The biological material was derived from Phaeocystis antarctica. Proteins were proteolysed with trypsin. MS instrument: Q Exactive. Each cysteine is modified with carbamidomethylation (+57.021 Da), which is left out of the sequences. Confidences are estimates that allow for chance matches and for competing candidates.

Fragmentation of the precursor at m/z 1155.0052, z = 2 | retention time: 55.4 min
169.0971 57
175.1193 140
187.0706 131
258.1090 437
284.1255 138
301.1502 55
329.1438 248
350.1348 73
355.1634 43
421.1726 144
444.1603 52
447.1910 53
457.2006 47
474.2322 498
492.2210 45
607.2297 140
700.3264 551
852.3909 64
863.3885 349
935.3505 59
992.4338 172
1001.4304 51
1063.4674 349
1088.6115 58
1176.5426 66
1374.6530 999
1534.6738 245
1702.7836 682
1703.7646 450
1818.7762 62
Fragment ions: [(175.1193, "y1 +R"), (474.2322, "y4 +PSD"), (700.3264, "y6 +PE"), (863.3885, "y7 +Y"), (992.4338, "y8 +E"), (1063.4674, "y9 +A"), (1176.5426, "y10 +L"), (1374.6530, "y12 +PT"), (1534.6738, "y13 +C"), (1702.7836, "y15 +PA"), (187.0706, "b2 +AD"), (258.1090, "b3 +A"), (329.1438, "b4 +A"), (607.2297, "b6 +YD"), (935.3505, "b9 +PAC"), (457.2006, "y4-NH3"), (301.1502, "a4"), (169.0971, "internal-PA"), (284.1255, "internal-DPA"), (350.1348, "internal-AYD"), (421.1726, "internal-DAAY")]
Candidates:
  ADAAYDPACPTLAEYPEPSDR [0.99]
Mods: only the fixed ones
Molecular formula: C99H145N25O37S
Error: +0.2 ppm
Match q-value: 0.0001
From protein: Uncharacterized protein (PANT1444_LOCUS10620, A0A7S0HPG0)
Species: Phaeocystis antarctica
Measured neutral mass: 2307.996 Da